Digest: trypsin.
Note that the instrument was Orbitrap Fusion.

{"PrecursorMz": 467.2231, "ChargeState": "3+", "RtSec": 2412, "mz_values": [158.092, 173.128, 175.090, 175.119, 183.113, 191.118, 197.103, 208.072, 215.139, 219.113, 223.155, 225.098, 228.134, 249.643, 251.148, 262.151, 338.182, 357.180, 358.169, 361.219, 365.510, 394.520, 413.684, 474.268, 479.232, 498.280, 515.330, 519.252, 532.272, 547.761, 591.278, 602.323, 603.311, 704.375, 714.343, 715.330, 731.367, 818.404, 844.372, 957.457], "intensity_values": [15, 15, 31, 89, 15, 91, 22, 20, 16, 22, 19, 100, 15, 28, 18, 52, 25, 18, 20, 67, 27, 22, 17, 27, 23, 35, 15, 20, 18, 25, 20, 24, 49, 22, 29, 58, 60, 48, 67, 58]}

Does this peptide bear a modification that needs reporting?
Yes, report carbamidomethylation on C8.

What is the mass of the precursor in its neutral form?
1398.647 Da, which is the difference m/z − 1.00728 multiplied by 3.

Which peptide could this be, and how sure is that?
AFSHLEGC[Carbamidomethyl]HVSR (99%)

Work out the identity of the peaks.
y1-17 158.092, y1 175.119, a2 191.118, internal SH-28 197.103, b2 219.113, internal HL-28 223.155, internal SH 225.098, y4^2+ 249.643, internal HL 251.148, y2 262.151, internal SHL 338.182, y6^2+ 358.169, y3 361.219, y9^3+ 365.510, y10^3+ 394.520, y7-18^2+ 413.684, y8^2+ 479.232, y4 498.280, y9^2+ 547.761, y10^2+ 591.278, y6 715.330, y7 844.372, y8 957.457